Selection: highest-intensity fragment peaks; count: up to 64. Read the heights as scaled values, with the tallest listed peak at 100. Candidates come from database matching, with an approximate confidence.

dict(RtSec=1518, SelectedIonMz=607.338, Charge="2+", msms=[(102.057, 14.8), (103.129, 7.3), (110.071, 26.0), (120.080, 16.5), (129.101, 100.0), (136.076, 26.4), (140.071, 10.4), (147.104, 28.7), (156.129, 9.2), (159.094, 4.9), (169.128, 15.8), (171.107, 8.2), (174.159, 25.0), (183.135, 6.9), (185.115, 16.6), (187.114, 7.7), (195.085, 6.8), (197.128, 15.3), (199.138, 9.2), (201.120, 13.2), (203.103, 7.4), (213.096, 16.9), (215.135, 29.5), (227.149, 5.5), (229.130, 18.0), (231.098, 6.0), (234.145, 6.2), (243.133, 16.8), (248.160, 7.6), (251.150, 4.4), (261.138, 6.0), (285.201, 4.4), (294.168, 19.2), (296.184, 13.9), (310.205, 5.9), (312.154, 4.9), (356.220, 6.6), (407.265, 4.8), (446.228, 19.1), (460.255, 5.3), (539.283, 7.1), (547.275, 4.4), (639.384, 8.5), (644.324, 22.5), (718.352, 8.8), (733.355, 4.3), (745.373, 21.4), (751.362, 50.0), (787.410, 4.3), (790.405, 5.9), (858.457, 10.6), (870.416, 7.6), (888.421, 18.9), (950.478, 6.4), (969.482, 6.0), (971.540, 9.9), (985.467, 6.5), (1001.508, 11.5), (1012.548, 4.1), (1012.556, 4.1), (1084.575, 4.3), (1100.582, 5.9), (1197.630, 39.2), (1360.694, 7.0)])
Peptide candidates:
1) EILLTPTPDSK (98%)
Modifications: none; Calculated mass: 1212.6602 Da; Cleavages seen: 7 of 10; Observed mass: 1212.661 Da
Matched peaks: 234.145: y(2) +SK | 446.228: y(4) +PD | 547.275: y(5) +T | 644.324: y(6) +P | 745.373: y(7) +T | 858.457: y(8) +L | 971.540: y(9) +L | 243.133: b(2) +EI | 356.220: b(3) +L | 129.101: y(1)-H2O | 102.057: a(1)
Apparently also in the isolation window: ETVEYPVLHPDQYTK/3 at m/z 606.97, with 231.098: b(2) | 248.160: y(2) | 539.283: y(4) | 751.362: y(6) | 888.421: y(7) | 1001.508: y(8) | 1197.630: y(10) | 1360.694: y(11)

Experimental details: Digestion protease: trypsin.